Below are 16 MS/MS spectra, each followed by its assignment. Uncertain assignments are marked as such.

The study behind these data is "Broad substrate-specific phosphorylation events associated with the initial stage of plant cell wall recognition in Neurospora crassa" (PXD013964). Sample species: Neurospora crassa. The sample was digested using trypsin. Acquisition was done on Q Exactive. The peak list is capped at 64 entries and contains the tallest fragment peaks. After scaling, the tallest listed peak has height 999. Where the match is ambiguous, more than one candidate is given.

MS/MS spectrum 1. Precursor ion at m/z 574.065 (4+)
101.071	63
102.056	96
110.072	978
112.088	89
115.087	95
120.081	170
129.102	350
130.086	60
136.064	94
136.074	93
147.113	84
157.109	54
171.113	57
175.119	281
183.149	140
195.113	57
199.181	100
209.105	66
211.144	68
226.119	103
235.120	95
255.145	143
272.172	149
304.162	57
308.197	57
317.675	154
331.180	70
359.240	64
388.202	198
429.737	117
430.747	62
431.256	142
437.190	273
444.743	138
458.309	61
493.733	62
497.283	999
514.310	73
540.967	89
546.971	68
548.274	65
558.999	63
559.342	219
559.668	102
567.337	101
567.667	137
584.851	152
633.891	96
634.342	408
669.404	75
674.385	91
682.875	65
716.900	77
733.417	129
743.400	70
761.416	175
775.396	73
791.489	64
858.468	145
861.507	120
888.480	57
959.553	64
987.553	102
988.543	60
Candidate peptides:
1. TPKPRKT[Phospho]PPPLAAPSDTVLAR - 60%
2. T[Phospho]PKPRKTPPPLAAPSDTVLAR - 25%
Identified fragments (first sequence): 175.119 -> y1, 359.240 -> y3, 458.309 -> y4, 674.385 -> y6, 761.416 -> y7, 858.468 -> y8, 429.737 -> y8 2+, 682.875 -> b12 2+, 157.109 -> y1-H2O, 743.400 -> y7-H2O, 791.489 -> b7-H3PO4, 633.891 -> b12-H3PO4 2+, 669.404 -> b13-H3PO4 2+, 171.113 -> a2, 112.088 -> imm(R-NH3)

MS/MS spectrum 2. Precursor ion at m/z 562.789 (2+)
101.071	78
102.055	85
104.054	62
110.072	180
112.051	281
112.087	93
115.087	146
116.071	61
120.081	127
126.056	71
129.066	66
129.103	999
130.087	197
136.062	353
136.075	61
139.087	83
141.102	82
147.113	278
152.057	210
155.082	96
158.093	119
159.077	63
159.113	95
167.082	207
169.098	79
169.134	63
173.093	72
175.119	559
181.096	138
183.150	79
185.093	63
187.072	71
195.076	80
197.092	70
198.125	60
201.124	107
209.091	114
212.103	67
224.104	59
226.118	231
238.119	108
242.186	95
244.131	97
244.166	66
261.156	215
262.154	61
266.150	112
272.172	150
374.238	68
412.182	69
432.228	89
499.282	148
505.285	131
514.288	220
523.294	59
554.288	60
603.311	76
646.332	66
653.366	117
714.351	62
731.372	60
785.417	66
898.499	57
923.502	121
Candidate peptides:
1. KLS[Phospho]ENVLNK - 90%
Intensity explained: 28% | Cleavages seen: 4 of 8 | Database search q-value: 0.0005
Identified fragments: 147.113 -> y1, 261.156 -> y2, 374.238 -> y3, 242.186 -> b2, 129.103 -> y1-H2O, 130.087 -> y1-NH3, 244.131 -> y2-NH3, 785.417 -> y7-H3PO4, 898.499 -> y8-H3PO4, 554.288 -> b5-H3PO4, 653.366 -> b6-H3PO4, 102.055 -> imm(E)

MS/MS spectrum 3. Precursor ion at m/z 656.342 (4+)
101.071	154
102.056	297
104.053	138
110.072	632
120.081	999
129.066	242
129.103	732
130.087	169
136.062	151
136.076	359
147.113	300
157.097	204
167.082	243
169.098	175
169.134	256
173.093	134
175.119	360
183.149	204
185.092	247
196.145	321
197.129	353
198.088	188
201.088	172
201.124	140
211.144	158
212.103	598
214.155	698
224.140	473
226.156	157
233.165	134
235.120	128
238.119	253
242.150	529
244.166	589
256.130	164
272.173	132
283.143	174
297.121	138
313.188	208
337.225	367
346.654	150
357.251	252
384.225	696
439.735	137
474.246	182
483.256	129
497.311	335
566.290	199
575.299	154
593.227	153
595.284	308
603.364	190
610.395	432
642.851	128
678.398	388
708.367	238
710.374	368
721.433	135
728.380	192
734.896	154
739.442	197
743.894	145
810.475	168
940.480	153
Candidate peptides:
1. QIIPPHIQHPASPSPNAELLAS[Phospho]PK - 90%
Intensity explained: 50% | Cleavages seen: 5 of 23 | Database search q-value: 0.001
Identified fragments: 147.113 -> y1, 244.166 -> y2, 595.284 -> y5, 708.367 -> y6, 242.150 -> b2, 129.103 -> y1-H2O, 130.087 -> y1-NH3, 226.156 -> y2-H2O, 313.188 -> y3-H3PO4, 157.097 -> y3-H3PO4 2+, 384.225 -> y4-H3PO4, 497.311 -> y5-H3PO4, 610.395 -> y6-H3PO4, 739.442 -> y7-H3PO4, 810.475 -> y8-H3PO4, 224.140 -> b2-H2O, 337.225 -> b3-H2O, 743.894 -> b14-NH3 2+, 101.071 -> a1, 214.155 -> a2, 238.119 -> internal PAS-H2O, 256.130 -> internal PAS, 710.374 -> internal PPHIQH, 102.056 -> imm(E), 110.072 -> imm(H)

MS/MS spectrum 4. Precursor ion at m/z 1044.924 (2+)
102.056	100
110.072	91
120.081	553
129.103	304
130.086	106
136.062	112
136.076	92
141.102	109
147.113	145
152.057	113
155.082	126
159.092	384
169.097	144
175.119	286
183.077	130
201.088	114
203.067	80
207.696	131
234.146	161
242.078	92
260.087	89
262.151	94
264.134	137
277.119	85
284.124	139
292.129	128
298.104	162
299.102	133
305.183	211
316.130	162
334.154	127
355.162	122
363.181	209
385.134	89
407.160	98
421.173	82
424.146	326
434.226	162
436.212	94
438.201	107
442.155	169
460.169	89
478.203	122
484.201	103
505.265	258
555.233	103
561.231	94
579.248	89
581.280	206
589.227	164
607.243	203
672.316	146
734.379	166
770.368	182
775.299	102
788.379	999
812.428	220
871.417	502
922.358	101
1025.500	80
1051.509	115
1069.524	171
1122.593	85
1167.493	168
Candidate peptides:
1. EADSGFWEPTT[Phospho]PGEAEASK - 95%
Intensity explained: 65% | Cleavages seen: 10 of 18
Identified fragments: 147.113 -> y1, 234.146 -> y2, 305.183 -> y3, 434.226 -> y4, 505.265 -> y5, 788.379 -> y8, 1167.493 -> y11, 201.088 -> b2, 460.169 -> b5, 607.243 -> b6, 922.358 -> b8, 129.103 -> y1-H2O, 130.086 -> y1-NH3, 770.368 -> y8-H2O, 871.417 -> y9-H3PO4, 436.212 -> y9-H3PO4 2+, 1069.524 -> y11-H3PO4, 183.077 -> b2-H2O, 298.104 -> b3-H2O, 385.134 -> b4-H2O, 442.155 -> b5-H2O, 589.227 -> b6-H2O, 775.299 -> b7-H2O, 102.056 -> a1, 155.082 -> internal PG, 203.067 -> internal DS, 242.078 -> internal DSG-H2O, 260.087 -> internal DSG, 284.124 -> internal PGE, 292.129 -> internal SGF, 316.130 -> internal WE, 334.154 -> internal FW, 355.162 -> internal PGEA, 407.160 -> internal DSGF, 120.081 -> imm(F), 159.092 -> imm(W)

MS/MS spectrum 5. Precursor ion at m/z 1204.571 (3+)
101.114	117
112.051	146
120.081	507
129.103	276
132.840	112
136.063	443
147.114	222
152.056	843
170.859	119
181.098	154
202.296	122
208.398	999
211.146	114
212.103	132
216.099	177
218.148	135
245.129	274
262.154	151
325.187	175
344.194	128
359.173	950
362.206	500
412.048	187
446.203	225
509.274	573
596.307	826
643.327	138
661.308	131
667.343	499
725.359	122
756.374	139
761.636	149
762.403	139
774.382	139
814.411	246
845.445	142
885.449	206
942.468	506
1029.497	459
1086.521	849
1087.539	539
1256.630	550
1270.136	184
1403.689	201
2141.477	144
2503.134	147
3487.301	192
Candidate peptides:
1. TNPFNSITTPGGLVS[Phospho]PTAGASSAFGLGSGAFASFGSAK - 40%
2. TNPFNSITT[Phospho]PGGLVSPTAGASSAFGLGSGAFASFGSAK - 35%
3. other - 25%
Identified fragments (first sequence): 147.114 -> y1, 218.148 -> y2, 362.206 -> y4, 509.274 -> y5, 596.307 -> y6, 667.343 -> y7, 814.411 -> y8, 885.449 -> y9, 942.468 -> y10, 1029.497 -> y11, 1086.521 -> y12, 1256.630 -> y14, 1403.689 -> y15, 216.099 -> b2, 774.382 -> b7, 129.103 -> y1-H2O, 344.194 -> y4-H2O, 756.374 -> b7-H2O, 212.103 -> internal NP, 245.129 -> internal PF, 325.187 -> internal PGGL, 359.173 -> internal NPF, 446.203 -> internal PFNS, 120.081 -> imm(F)

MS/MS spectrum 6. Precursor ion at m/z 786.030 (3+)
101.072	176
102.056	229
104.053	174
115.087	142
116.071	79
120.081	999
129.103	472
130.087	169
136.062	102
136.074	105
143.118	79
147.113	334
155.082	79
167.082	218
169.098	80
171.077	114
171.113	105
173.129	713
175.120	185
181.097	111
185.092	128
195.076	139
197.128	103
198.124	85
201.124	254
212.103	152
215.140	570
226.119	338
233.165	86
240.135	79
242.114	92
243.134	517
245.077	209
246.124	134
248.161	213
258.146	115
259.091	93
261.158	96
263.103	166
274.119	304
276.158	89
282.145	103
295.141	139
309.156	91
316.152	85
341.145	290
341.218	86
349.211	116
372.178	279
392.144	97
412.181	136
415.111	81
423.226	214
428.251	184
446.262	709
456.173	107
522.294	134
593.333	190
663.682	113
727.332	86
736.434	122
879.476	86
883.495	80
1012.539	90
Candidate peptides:
1. TVDPQDAPNT[Phospho]PQEFTIVFEK - 99%
Intensity explained: 39% | Cleavages seen: 10 of 19 | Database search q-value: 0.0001
Identified fragments: 147.113 -> y1, 276.158 -> y2, 423.226 -> y3, 522.294 -> y4, 736.434 -> y6, 883.495 -> y7, 1012.539 -> y8, 201.124 -> b2, 316.152 -> b3, 727.332 -> b7, 129.103 -> y1-H2O, 130.087 -> y1-NH3, 258.146 -> y2-H2O, 173.129 -> a2, 341.145 -> internal DPQ, 456.173 -> internal DPQD, 101.072 -> imm(Q), 102.056 -> imm(E), 120.081 -> imm(F)

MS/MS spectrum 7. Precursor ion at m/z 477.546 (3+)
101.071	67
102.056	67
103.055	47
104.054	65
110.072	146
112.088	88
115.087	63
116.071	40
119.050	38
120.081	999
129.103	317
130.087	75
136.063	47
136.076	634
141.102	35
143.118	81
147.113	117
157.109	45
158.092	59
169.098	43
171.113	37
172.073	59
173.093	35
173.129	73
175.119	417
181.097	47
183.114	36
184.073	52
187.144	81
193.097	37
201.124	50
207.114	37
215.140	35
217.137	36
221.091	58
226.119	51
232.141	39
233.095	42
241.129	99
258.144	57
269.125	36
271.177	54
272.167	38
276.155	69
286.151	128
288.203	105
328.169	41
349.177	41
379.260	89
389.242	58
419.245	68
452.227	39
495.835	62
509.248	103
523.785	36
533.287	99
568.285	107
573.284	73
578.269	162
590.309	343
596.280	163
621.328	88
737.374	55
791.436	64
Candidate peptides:
1. REPS[Phospho]GSFGNMLR - 65%
2. REPSGS[Phospho]FGNMLR - 30%
Identified fragments (first sequence): 175.119 -> y1, 288.203 -> y2, 419.245 -> y3, 533.287 -> y4, 590.309 -> y5, 737.374 -> y6, 286.151 -> b2, 157.109 -> y1-H2O, 158.092 -> y1-NH3, 271.177 -> y2-NH3, 573.284 -> y5-NH3, 269.125 -> b2-NH3, 452.227 -> b4-H3PO4, 509.248 -> b5-H3PO4, 596.280 -> b6-H3PO4, 172.073 -> internal GN, 102.056 -> imm(E), 104.054 -> imm(M), 112.088 -> imm(R-NH3), 120.081 -> imm(F)

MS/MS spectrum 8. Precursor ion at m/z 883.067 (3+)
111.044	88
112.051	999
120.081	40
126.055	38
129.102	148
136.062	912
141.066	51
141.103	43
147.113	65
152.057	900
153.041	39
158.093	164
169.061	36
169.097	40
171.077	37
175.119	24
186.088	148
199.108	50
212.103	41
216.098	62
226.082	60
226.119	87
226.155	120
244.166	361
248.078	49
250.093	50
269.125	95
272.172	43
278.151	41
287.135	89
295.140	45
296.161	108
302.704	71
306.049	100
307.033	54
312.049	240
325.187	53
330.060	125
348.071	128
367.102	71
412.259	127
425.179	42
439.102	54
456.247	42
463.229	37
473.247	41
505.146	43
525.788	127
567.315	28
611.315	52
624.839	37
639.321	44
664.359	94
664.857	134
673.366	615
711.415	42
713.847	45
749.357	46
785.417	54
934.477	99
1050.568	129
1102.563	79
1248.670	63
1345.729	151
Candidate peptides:
1. NATS[Phospho]S[Phospho]PQVTNAAPPTPNQGNKPAPK - 35%
2. NATSS[Phospho]PQVT[Phospho]NAAPPTPNQGNKPAPK - 25%
3. NAT[Phospho]SS[Phospho]PQVTNAAPPTPNQGNKPAPK - 15%
4. NATS[Phospho]SPQVT[Phospho]NAAPPTPNQGNKPAPK - 5%
5. other - 20%
Identified fragments (first sequence): 147.113 -> y1, 244.166 -> y2, 412.259 -> y4, 711.415 -> y7, 1050.568 -> y10, 525.788 -> y10 2+, 1248.670 -> y12, 624.839 -> y12 2+, 1345.729 -> y13, 673.366 -> y13 2+, 186.088 -> b2, 287.135 -> b3, 129.102 -> y1-H2O, 226.155 -> y2-H2O, 664.359 -> y13-H2O 2+, 664.857 -> y13-NH3 2+, 169.061 -> b2-NH3, 269.125 -> b3-H2O, 158.093 -> a2, 278.151 -> internal PPT-H2O, 296.161 -> internal PPT, 325.187 -> internal PQV, 611.315 -> internal PQVTNA, 639.321 -> internal PNQGNK

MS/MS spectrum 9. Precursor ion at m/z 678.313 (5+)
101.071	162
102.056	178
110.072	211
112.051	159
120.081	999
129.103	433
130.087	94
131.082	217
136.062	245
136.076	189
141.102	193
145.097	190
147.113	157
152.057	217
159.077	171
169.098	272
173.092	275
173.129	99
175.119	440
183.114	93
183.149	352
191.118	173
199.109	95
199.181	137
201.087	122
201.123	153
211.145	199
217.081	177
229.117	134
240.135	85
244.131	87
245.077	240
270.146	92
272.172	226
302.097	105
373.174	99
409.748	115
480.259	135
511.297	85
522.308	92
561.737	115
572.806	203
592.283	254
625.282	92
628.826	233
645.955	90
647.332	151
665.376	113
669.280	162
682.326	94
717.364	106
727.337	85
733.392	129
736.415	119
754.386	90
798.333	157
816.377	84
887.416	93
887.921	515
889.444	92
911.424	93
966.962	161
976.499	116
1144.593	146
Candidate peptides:
1. TAAEVADSAALLDEGTPEDRVS[Phospho]DEEAGKTGFR - 85%
2. other - 15%
Intensity explained: 33% | Cleavages seen: 9 of 31 | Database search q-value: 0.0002
Identified fragments: 175.119 -> y1, 480.259 -> y4, 665.376 -> y6, 736.415 -> y7, 173.092 -> b2, 244.131 -> b3, 373.174 -> b4, 816.377 -> b9, 887.416 -> b10, 976.499 -> y9-H2O, 717.364 -> y13-H3PO4 2+, 887.921 -> y16-H3PO4 2+, 966.962 -> y18-H3PO4 2+, 145.097 -> a2, 102.056 -> imm(E), 120.081 -> imm(F)

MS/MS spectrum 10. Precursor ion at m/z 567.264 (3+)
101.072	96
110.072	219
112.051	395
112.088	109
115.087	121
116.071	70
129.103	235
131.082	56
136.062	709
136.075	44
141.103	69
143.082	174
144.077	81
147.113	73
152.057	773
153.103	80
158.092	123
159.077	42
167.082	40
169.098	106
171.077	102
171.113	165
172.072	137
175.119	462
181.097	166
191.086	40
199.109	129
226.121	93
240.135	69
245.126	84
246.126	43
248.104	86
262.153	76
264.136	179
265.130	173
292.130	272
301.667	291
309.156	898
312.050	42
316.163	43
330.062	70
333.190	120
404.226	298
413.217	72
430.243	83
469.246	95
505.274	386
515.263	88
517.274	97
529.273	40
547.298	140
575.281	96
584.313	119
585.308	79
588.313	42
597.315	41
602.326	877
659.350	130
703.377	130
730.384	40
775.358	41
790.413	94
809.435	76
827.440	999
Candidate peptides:
1. NGSLRSQS[Phospho]STPTAASR - 45%
2. NGSLRS[Phospho]QSSTPTAASR - 25%
3. NGS[Phospho]LRSQSSTPTAASR - 20%
4. NGSLRSQSS[Phospho]TPTAASR - 5%
Identified fragments (first sequence): 175.119 -> y1, 262.153 -> y2, 333.190 -> y3, 404.226 -> y4, 505.274 -> y5, 602.326 -> y6, 301.667 -> y6 2+, 703.377 -> y7, 790.413 -> y8, 172.072 -> b2, 158.092 -> y1-NH3, 245.126 -> y2-NH3, 316.163 -> y3-NH3, 584.313 -> y6-H2O, 597.315 -> b6-H2O, 144.077 -> a2, 101.072 -> imm(Q), 112.088 -> imm(R-NH3)

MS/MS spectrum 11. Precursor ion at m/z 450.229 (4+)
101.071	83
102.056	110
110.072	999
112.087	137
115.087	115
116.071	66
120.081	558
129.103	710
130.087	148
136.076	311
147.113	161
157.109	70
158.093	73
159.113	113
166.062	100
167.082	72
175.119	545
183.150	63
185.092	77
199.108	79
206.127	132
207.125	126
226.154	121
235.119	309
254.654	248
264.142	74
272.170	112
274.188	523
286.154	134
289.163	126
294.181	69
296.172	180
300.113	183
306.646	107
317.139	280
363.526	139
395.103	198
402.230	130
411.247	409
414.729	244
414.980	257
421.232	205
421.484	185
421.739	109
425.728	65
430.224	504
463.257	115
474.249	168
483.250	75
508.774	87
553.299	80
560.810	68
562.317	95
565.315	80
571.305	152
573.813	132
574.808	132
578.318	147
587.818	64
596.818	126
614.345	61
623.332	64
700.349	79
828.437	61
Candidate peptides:
1. C[Carbamidomethyl]RIPLERPTS[Phospho]PHVR - 90%
2. C[Carbamidomethyl]RIPLERPT[Phospho]SPHVR - 5%
Intensity explained: 48% | Cleavages seen: 8 of 13
Identified fragments (first sequence): 175.119 -> y1, 274.188 -> y2, 411.247 -> y3, 206.127 -> y3 2+, 254.654 -> y4 2+, 317.139 -> b2, 430.224 -> b3, 264.142 -> b4 2+, 463.257 -> b7 2+, 157.109 -> y1-H2O, 158.093 -> y1-NH3, 289.163 -> y5-H3PO4 2+, 300.113 -> b2-NH3, 623.332 -> b5-NH3, 553.299 -> b9-H2O 2+, 596.818 -> b10-H3PO4 2+, 402.230 -> a3, 199.108 -> internal PT, 207.125 -> internal PH-CO, 235.119 -> internal PH, 286.154 -> internal ER, 102.056 -> imm(E), 110.072 -> imm(H), 112.087 -> imm(R-NH3)

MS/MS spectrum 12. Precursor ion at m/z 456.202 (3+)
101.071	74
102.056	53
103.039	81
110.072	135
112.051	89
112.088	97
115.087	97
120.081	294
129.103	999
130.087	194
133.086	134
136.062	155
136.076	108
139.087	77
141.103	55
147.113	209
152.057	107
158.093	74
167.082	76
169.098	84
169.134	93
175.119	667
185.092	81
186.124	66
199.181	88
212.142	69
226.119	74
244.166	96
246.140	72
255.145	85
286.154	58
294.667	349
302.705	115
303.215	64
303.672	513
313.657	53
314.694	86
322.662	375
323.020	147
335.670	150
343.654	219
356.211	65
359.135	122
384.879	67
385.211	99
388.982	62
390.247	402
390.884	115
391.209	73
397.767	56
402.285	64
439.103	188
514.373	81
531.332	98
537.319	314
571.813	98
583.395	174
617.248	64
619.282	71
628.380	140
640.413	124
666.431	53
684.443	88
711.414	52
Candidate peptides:
1. ERS[Phospho]LS[Phospho]PFSKR - 99%
Intensity explained: 22% | Cleavages seen: 6 of 9 | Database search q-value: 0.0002
Identified fragments: 175.119 -> y1, 303.215 -> y2, 390.247 -> y3, 537.319 -> y4, 619.282 -> y9 2+, 286.154 -> b2, 158.093 -> y1-NH3, 102.056 -> a1, 112.088 -> imm(R-NH3), 120.081 -> imm(F)

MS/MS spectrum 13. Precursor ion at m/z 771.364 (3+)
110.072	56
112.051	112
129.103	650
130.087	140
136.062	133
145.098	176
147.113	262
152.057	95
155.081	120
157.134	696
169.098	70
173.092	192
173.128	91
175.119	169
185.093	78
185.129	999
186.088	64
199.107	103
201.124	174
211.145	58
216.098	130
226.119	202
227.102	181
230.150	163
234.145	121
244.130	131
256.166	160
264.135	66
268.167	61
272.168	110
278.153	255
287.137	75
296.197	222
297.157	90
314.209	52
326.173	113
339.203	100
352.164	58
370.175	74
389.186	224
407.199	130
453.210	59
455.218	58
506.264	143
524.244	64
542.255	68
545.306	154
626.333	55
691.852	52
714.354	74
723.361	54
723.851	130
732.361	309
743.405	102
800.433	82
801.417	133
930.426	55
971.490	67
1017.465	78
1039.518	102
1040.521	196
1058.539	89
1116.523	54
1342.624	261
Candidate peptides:
1. LAATANTTKPEVSES[Phospho]PEVEMK - 80%
2. LAATANTTKPEVS[Phospho]ESPEVEMK - 20%
Identified fragments (first sequence): 147.113 -> y1, 278.153 -> y2, 407.199 -> y3, 506.264 -> y4, 732.361 -> y6, 185.129 -> b2, 256.166 -> b3, 129.103 -> y1-H2O, 130.087 -> y1-NH3, 389.186 -> y3-H2O, 714.354 -> y6-H2O, 930.426 -> y8-H3PO4, 1017.465 -> y9-H3PO4, 1116.523 -> y10-H3PO4, 1342.624 -> y12-H3PO4, 339.203 -> b4-H2O, 157.134 -> a2, 145.098 -> internal AT-CO, 155.081 -> internal AT-H2O, 173.092 -> internal AT, 186.088 -> internal AN, 199.107 -> internal PE-CO, 216.098 -> internal NT, 226.119 -> internal AAT-H2O, 227.102 -> internal PE, 230.150 -> internal TK, 244.130 -> internal AAT, 287.137 -> internal TAN, 326.173 -> internal PEV, 455.218 -> internal PEVE

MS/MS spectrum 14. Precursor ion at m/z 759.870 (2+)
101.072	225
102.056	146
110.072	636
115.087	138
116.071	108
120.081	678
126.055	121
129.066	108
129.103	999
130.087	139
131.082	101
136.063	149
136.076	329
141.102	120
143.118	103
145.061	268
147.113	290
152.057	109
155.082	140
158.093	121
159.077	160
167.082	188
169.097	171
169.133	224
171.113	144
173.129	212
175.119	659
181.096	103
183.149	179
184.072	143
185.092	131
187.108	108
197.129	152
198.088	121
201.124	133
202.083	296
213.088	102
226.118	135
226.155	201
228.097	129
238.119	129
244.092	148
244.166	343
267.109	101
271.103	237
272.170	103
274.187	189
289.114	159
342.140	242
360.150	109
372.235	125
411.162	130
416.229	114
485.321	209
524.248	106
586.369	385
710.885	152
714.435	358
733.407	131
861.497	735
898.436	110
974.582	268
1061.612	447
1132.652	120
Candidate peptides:
1. SGGSASLFQTLS[Phospho]RK - 95%
Intensity explained: 47% | Cleavages seen: 5 of 13
Identified fragments: 147.113 -> y1, 145.061 -> b2, 202.083 -> b3, 289.114 -> b4, 360.150 -> b5, 129.103 -> y1-H2O, 130.087 -> y1-NH3, 372.235 -> y3-H3PO4, 485.321 -> y4-H3PO4, 586.369 -> y5-H3PO4, 714.435 -> y6-H3PO4, 861.497 -> y7-H3PO4, 974.582 -> y8-H3PO4, 1061.612 -> y9-H3PO4, 1132.652 -> y10-H3PO4, 184.072 -> b3-H2O, 271.103 -> b4-H2O, 342.140 -> b5-H2O, 710.885 -> parent-H3PO4 2+, 101.072 -> imm(Q), 120.081 -> imm(F)

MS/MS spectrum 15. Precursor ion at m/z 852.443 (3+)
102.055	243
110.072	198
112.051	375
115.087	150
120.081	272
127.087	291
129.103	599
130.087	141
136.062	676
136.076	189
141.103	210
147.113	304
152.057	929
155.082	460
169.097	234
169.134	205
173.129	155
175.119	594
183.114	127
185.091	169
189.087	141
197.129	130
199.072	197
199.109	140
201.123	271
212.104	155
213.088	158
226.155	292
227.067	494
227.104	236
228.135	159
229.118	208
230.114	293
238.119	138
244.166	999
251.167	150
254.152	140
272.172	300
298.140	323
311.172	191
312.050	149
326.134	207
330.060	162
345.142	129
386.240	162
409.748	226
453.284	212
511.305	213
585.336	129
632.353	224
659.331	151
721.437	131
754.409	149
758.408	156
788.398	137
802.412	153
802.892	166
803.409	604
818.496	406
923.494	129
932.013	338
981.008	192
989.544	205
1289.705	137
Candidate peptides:
1. GPVGGINPPPGRSPTTAT[Phospho]PPLPPAAR - 40%
2. GPVGGINPPPGRS[Phospho]PTTATPPLPPAAR - 30%
3. GPVGGINPPPGRSPTT[Phospho]ATPPLPPAAR - 15%
4. GPVGGINPPPGRSPT[Phospho]TATPPLPPAAR - 5%
Identified fragments (first sequence): 175.119 -> y1, 511.305 -> y5, 721.437 -> y7, 818.496 -> y8, 409.748 -> y8 2+, 981.008 -> y19 2+, 155.082 -> b2, 254.152 -> b3, 311.172 -> b4, 932.013 -> y19-H3PO4 2+, 127.087 -> a2, 226.155 -> a3, 228.135 -> internal GGI

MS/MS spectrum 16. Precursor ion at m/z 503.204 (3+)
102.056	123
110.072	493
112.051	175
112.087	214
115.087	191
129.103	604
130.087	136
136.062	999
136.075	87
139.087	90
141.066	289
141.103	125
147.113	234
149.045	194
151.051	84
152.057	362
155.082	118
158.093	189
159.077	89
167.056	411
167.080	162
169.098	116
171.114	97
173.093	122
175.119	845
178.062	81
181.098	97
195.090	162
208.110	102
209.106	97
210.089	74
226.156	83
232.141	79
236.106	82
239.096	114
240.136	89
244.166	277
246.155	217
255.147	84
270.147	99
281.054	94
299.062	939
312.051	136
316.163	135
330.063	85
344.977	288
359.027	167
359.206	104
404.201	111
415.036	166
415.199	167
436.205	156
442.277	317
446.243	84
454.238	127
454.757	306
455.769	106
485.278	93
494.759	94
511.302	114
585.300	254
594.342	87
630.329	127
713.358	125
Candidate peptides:
1. HAS[Phospho]PTAT[Phospho]PPESPR - 65%
2. HASPT[Phospho]AT[Phospho]PPESPR - 15%
3. HAS[Phospho]PT[Phospho]ATPPESPR - 5%
Identified fragments (first sequence): 175.119 -> y1, 359.206 -> y3, 585.300 -> y5, 209.106 -> b2, 158.093 -> y1-NH3, 255.147 -> y2-NH3, 102.056 -> imm(E), 110.072 -> imm(H), 112.087 -> imm(R-NH3)